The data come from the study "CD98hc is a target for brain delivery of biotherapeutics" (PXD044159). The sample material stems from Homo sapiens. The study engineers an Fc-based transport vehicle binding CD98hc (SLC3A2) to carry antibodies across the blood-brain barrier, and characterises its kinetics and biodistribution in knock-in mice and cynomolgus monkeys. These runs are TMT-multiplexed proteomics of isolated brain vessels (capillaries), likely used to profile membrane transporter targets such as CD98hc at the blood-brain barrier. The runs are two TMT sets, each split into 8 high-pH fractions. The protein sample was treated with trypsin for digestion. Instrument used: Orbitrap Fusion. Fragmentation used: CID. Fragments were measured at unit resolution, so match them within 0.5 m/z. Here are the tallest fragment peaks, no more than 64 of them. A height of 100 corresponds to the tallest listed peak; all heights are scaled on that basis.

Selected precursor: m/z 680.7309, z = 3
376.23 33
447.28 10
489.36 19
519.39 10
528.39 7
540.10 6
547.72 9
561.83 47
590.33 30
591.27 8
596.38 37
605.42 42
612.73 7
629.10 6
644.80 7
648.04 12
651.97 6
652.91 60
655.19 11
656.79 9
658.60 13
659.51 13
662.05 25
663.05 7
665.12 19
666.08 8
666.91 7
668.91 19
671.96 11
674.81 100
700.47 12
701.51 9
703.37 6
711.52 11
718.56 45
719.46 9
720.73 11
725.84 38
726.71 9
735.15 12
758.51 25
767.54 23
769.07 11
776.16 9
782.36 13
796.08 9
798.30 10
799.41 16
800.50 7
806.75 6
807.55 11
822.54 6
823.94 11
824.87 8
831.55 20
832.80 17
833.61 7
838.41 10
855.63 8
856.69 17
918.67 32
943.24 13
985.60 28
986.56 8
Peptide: (+229.16)-VWGQVWHSIQTLK(+229.16)
P(correct): 0.99
Modifications: a TMT 6/10/11-plex tag on the N-terminus and a TMT 6/10/11-plex tag on K13
Chemical formula: C91[13C]8H152N22[15N]2O22
Calculated monoisotopic mass: 2039.1722 Da
Error: -0.7 ppm
Explained intensity: 60%
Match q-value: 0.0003
Protein match: Inhibitor of nuclear factor kappa-B kinase subunit beta (IKBKB, O14920)
Neutral mass: 2039.171 Da
Peak identities:
parent-18^3: 674.81
b9-18^2: 652.91
b7^2: 561.83
y4: 718.56
b8^2: 605.42
b10^2: 725.84
b8-18^2: 596.38
y1: 376.23
y6: 918.67
y3: 590.33
b6: 985.60
b9^2 or y9-18^2: 662.05
y5: 831.55
y2: 489.36
y12^2: 856.69
b5: 799.41
y10^2: 735.15
b4 or y4-18: 700.47
y4 13C: 719.46
y3 13C: 591.27
b6 13C: 986.56
y7^2: 528.39
b5 13C: 800.50